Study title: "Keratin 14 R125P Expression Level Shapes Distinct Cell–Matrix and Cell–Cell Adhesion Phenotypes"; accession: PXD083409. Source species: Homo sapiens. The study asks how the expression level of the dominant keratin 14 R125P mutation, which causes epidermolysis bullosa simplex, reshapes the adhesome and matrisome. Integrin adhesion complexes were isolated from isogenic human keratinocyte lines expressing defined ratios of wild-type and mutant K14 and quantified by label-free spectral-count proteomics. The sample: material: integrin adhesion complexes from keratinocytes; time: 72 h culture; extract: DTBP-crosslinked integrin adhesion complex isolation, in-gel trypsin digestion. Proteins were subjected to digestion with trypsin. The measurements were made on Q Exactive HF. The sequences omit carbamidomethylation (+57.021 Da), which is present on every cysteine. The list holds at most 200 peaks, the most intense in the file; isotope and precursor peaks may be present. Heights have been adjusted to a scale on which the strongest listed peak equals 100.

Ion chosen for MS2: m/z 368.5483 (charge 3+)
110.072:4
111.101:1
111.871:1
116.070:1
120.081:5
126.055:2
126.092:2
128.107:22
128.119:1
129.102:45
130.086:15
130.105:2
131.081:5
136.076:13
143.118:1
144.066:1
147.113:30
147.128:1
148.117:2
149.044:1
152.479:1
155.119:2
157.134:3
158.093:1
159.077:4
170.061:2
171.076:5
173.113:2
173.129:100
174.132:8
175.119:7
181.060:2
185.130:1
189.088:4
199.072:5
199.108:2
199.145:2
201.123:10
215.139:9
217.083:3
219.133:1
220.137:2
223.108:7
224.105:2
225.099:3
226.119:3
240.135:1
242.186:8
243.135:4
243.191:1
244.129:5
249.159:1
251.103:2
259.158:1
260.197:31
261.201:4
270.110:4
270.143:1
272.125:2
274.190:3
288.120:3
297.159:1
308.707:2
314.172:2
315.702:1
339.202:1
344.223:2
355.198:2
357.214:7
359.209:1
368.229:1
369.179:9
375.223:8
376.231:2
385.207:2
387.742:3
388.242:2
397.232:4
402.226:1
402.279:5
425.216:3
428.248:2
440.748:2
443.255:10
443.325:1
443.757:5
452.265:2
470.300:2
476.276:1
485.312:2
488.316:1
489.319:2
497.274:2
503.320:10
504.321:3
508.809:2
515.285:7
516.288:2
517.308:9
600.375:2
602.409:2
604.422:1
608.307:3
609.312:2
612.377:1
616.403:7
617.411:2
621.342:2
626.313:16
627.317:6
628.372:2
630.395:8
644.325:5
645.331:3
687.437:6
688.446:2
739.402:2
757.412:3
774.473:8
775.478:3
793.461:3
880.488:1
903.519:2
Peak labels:
y1-H2O	129.102
y1-NH3	130.086
y1-H2O iso1	130.105
internal SA-CO	131.081
y1	147.113
y1 iso1	148.117
internal AL-CO	157.134
internal SA	159.077
a2	173.129
a2 iso1	174.132
internal AL	185.130
internal ES-CO	189.088
internal ES-H2O	199.072
b2	201.123
internal LE-CO	215.139
internal ES	217.083
y2-H2O	242.186
internal LE	243.135
y2-H2O iso1	243.191
internal KD	244.129
y2	260.197
y2 iso1	261.201
internal ESA-H2O	270.110
internal ESA	288.120
y5^2	308.707
y6^2	344.223
y3-H2O	357.214
y3	375.223
y7^2	387.742
y7^2 iso1	388.242
internal ALKD	428.248
y8-H2O^2	443.255
y8-H2O^2 iso1	443.757
y8^2	452.265
internal LKDL	470.300
y4-H2O	485.312
y4	503.320
y4 iso1	504.321
y9^2	508.809
y5	616.403
y5 iso1	617.411
y6	687.437
y6 iso1	688.446
y7	774.473
y7 iso1	775.478
y8	903.519
Possible peptides:
1. SLESALKDLK, probability 99%
Modified residues: none; Theoretical neutral mass: 1102.6234 Da; Precursor error: -0.3 ppm; Matched intensity: 62%; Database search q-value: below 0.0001; Order not fixed by the main ion series: none